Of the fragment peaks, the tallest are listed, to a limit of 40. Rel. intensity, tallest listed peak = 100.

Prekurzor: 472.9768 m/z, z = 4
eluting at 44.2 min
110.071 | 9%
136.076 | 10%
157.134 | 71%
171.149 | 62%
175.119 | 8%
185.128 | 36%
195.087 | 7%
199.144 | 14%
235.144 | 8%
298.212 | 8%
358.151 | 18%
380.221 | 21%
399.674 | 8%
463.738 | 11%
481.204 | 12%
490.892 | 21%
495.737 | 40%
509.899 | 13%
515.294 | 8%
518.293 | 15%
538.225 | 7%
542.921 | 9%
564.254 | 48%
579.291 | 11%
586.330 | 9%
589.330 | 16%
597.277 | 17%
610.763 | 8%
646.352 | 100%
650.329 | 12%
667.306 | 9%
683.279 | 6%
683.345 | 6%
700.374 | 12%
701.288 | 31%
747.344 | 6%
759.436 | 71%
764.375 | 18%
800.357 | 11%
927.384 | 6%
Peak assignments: 110.071 H immonium | 136.076 Y immonium | 171.149 a2 | 175.119 y1 | 199.144 b2 | 358.151 int YGH | 463.738 y8-CH4SO 2+ | 481.204 int HLDD | 490.892 y12 3+ | 495.737 y8 2+ | 509.899 y13 3+ | 515.294 y4-CH4SO | 564.254 y14 3+ | 579.291 y4 | 586.330 y5-CH4SO | 597.277 y15 3+ | 610.763 y10 2+ | 650.329 y5 | 667.306 y11 2+ | 700.374 y6-CH4SO | 747.344 y6-NH3 | 764.375 y6
Peptide call: VVYGHLDDPENAEM(+15.99)KR (near certain)
PTMs: oxidation on M14 | Monoisotopic mass: 1887.8785 Da | Share of listed intensity explained: 46% | From protein: Aconitate hydratase, mitochondrial (CHLRE_01g042750v5, A0A2K3E7I5) | Protein positions: 100-115
Likely also present: ALLGASAAAAK [z=2] - 185.128 b2 | 298.212 b3 | 518.293 y6 | 589.330 y7 | 646.352 y8 | 759.436 y9

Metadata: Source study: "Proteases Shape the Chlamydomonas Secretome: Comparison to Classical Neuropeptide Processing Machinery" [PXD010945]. Material from Chlamydomonas reinhardtii was analysed. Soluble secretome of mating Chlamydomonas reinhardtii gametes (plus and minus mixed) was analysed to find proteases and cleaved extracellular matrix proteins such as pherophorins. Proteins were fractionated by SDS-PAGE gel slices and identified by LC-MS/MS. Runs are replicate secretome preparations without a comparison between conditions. Digestion: trypsin. Spectrometer: Orbitrap Fusion.